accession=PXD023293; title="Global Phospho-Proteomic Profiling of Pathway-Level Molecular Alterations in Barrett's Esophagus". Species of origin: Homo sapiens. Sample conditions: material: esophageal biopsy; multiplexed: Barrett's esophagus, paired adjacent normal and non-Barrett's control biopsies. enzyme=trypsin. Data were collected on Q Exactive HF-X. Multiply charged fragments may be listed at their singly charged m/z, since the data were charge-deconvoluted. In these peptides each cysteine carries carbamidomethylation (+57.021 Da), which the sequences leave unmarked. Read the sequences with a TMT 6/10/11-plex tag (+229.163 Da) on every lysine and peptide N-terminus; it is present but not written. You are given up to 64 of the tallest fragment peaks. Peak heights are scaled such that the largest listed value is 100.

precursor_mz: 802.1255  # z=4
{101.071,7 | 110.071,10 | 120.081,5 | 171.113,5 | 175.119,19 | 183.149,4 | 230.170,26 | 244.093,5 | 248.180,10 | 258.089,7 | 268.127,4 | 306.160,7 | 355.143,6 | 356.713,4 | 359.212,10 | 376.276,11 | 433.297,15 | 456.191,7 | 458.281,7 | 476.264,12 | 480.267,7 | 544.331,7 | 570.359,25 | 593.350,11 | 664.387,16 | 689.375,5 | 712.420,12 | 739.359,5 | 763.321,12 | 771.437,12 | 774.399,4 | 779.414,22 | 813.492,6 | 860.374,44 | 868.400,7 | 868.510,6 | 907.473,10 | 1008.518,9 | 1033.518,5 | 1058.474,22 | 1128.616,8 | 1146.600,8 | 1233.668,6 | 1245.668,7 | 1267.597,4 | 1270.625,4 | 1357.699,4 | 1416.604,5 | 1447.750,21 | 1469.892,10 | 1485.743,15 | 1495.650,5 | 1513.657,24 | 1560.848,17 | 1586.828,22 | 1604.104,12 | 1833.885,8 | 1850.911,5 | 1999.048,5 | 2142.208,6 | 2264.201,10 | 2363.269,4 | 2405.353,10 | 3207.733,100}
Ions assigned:
101.071 imm. Q
175.119 y1
230.170 whole tag
306.160 y2
355.143 internal PPC
456.191 internal PPCT
480.267 b2
593.350 b3
664.387 b4
763.321 y6
779.414 b5
860.374 y7
907.473 b6
1008.518 b7
1058.474 y9
1267.597 b10
1416.604 y12
1495.650 y13-H2O
1513.657 y13
Ranked matches:
1) YSLADQTSGDQSPLPPCTPTPPCAEMR | very high, 99%
Modified residues: only the fixed ones | Monoisotopic mass: 3204.4729 Da | Precursor error: +0.0 ppm | Backbone bonds with an ion: 14 of 26 | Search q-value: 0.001 | From protein: Tyrosine-protein phosphatase non-receptor type 11 (PTPN11, Q06124) | Location: 547-573 | Protein's organism: Homo sapiens | Measured neutral mass: 3204.473 Da